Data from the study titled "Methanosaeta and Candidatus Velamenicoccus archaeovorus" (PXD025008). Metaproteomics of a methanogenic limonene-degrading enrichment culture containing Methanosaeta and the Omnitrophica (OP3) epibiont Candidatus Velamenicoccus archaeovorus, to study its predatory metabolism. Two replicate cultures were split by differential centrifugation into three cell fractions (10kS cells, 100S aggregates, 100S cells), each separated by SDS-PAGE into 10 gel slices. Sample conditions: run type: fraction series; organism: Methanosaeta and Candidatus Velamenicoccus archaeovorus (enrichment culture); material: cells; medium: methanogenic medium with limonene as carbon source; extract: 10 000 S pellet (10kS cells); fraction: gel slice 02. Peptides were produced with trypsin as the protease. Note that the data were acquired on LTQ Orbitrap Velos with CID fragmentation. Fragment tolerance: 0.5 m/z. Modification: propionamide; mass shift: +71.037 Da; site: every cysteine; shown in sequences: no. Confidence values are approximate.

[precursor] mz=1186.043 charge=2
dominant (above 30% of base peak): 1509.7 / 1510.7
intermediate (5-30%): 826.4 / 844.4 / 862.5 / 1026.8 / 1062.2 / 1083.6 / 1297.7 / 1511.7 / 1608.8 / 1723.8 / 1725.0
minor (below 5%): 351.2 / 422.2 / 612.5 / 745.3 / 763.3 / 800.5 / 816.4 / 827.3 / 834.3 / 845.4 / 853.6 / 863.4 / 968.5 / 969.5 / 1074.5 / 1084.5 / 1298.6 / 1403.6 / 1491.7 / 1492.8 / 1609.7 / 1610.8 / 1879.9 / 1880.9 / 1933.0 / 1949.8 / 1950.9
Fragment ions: 351.2: y3 +FGK | 422.2: y4 +A | 853.6: y8 | 968.5: y9 +D | 1083.6: y10 +D | 1297.7: y12 +TL | 1509.7: y14 +PD | 1608.8: y15 +V | 1723.8: y16 +D | 1879.9: y18 +GV | 1026.8: y20^2 +GN[+0.9840] | 1062.2: y21^2 +A | 763.3: b8 | 862.5: b9 +V | 1074.5: b11 +PD | 1403.6: b14 +TLD | 1949.8: b19 | 1491.7: y14-H2O | 745.3: b8-H2O | 844.4: b9-H2O | 1933.0: b19-NH3 | 834.3: a9 | 863.4: b9 13C | 1084.5: y10 13C | 1298.6: y12 13C | 1510.7: y14 13C | 1609.7: y15 13C | 1725.0: y16 13C | 1880.9: y18 13C | 1950.9: b19 13C
Match: FTAGN[+0.9840]GVDVPDTLDDSNMVAFGK
Estimated confidence: 90%
Formula: C102H155N25O38S; Share of listed intensity explained: 90%; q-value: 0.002; Precursor neutral mass: 2370.071 Da; Residues whose order the peaks leave open: F1-T2, G4-N5, G6-V7, P10-D11, T12-L13, S16-V19, F21-K23